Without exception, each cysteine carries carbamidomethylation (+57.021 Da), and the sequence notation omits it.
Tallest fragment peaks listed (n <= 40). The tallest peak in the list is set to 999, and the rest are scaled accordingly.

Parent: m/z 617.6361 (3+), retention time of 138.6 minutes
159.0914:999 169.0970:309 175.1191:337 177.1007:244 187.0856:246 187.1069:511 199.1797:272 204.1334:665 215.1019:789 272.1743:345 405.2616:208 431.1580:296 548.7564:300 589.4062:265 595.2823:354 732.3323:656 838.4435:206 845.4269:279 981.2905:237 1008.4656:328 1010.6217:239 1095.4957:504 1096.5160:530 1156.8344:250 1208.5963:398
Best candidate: VDEWLLSYLHEFDGK
Probability: 99%
Formula: C87H123N19O26
Error: -1.2 ppm
Bonds covered: 8 of 14
Protein match: Chaperone protein HtpG (htpG, Q1LKE3)
Position in protein: 473-487
Measured neutral mass: 1849.886 Da
Order not fixed by the main ion series: V1-D2, E3-L5, E11-D13, G14-K15
Assigned peaks:
159.0914 999 W immonium
169.0970 309 none
175.1191 337 none
177.1007 244 none
187.0856 246 none
187.1069 511 a2+
199.1797 272 none
204.1334 665 y2+
215.1019 789 b2+
272.1743 345 none
405.2616 208 none
431.1580 296 int DEW
548.7564 300 none
589.4062 265 none
595.2823 354 y5+
732.3323 656 y6+
838.4435 206 none
845.4269 279 y7+
981.2905 237 none
1008.4656 328 y8+
1010.6217 239 none
1095.4957 504 y9+
1096.5160 530 none
1156.8344 250 none
1208.5963 398 y10+

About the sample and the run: Taxonomy: Cupriavidus metallidurans CH34. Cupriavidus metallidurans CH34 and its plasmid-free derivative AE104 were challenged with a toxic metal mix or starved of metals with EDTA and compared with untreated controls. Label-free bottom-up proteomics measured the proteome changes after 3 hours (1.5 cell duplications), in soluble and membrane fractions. Sample conditions: medium: Tris-buffered mineral salt medium with sodium gluconate. The protease used was trypsin. Instrument: Orbitrap Exploris 480, HCD.